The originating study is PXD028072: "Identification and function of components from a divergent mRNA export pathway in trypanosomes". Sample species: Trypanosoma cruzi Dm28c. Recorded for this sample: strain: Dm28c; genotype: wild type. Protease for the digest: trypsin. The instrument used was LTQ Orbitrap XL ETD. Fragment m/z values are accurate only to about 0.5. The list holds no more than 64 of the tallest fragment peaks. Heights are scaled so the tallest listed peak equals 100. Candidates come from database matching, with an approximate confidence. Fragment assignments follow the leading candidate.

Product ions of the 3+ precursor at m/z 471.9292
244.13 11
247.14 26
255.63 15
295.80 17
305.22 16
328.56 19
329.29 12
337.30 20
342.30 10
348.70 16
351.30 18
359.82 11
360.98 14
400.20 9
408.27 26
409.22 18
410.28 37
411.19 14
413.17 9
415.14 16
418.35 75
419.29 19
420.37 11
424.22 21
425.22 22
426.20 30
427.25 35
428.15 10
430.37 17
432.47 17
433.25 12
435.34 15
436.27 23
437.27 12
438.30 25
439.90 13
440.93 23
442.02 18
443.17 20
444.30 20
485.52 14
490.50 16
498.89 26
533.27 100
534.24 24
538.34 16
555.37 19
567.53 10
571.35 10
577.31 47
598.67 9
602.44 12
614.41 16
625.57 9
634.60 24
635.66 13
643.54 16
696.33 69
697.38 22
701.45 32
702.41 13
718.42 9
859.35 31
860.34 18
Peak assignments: 305.22 is y3 +SAK; 418.35 is y4 +I; 533.27 is y5 +D; 696.33 is y6 +Y; 348.70 is y6²⁺; 859.35 is y7 +Y; 430.37 is y7²⁺; 643.54 is y11²⁺; 427.25 is b4; 718.42 is b6 +QY; 359.82 is b6²⁺; 498.89 is b8²⁺ +YD; 410.28 is b4-NH3; 538.34 is b5-NH3; 555.37 is b5 or b9²⁺; 411.19 is b4-NH3 isotope; 419.29 is y4 isotope; 428.15 is b4 isotope; 534.24 is y5 isotope; 697.38 is y6 isotope; 860.34 is y7 isotope
Suggested sequence: KKGLQYYDISAK
Match probability: 0.99
Modifications: none; Chemical formula: C65H104N16O19; Calculated monoisotopic mass: 1412.7664 Da; Mass error: -0.4 ppm; Share of listed intensity explained: 45%; Backbone bonds with an ion: 7 of 11; Source protein: GTP-binding nuclear protein (C3747_137g57, A0A2V2WJU9); Position in protein: 143-154; Organism: Trypanosoma cruzi; Measured neutral mass: 1412.766 Da; Residues whose order the peaks leave open: K2-L4, S10-K12